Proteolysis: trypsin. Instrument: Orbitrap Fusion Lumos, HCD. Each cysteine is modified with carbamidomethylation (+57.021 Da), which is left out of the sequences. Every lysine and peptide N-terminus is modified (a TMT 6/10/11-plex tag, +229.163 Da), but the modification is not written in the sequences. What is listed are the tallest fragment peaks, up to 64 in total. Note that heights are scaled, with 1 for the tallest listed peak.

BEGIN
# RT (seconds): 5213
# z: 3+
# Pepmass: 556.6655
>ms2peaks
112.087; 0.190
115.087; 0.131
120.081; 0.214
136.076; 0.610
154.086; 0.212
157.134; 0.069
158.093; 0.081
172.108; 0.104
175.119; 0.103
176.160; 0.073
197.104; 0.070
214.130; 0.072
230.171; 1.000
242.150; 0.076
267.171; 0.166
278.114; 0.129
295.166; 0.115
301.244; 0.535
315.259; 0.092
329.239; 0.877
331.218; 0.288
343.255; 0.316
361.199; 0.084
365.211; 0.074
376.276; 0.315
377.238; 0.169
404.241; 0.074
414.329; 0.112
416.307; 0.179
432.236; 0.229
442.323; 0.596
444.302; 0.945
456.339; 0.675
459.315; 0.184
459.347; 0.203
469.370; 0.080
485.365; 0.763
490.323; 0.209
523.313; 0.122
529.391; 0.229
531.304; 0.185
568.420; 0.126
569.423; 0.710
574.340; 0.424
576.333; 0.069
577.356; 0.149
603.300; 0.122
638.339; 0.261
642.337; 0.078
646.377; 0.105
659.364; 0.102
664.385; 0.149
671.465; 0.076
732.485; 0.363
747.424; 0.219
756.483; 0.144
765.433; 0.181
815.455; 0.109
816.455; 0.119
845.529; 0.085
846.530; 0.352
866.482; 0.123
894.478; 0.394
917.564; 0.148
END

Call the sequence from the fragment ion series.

For precursor m/z 556.6655 and charge 3+: neutral mass 1666.975 Da.

y ions read from the C-terminal end; the starting point is water plus a proton (19.018):
y1 376.276: +357.258 = K(+229.16)
y2 523.313: +147.037 = M(+15.99)
y3 638.339: +115.026 = D
Remaining mass between the last y ion and MH+: 1029.64 = an unassigned stretch

b series from the N-terminal end, starting value H+ (1.007):
b1 343.255: +342.248 = L/I with the terminal +229.16
b2 456.339: +113.084 = L/I
b3 569.423: +113.084 = L/I
b4 732.485: +163.062 = Y
b5 846.530: +114.045 = N
b6 917.564: +71.034 = A

Given the precursor mass, the b ion at 917.564 and the y ion at 638.339 break bonds that are 113.09 apart: L/I

The peptide comes out as LLLYNALDM(+15.99)K, calculated mass 1666.973 Da. These steps cannot tell L from I.

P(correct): 99%
Annotated peaks: y1 (376.276), y2 (523.313), y3 (638.339), b1 (343.255), b2 (456.339), b3 (569.423), b4 (732.485), b5 (846.530), b6 (917.564), y2-CH4SO (459.315), y3-CH4SO (574.340), a1 (315.259), Y immonium (136.076), tag ion (230.171)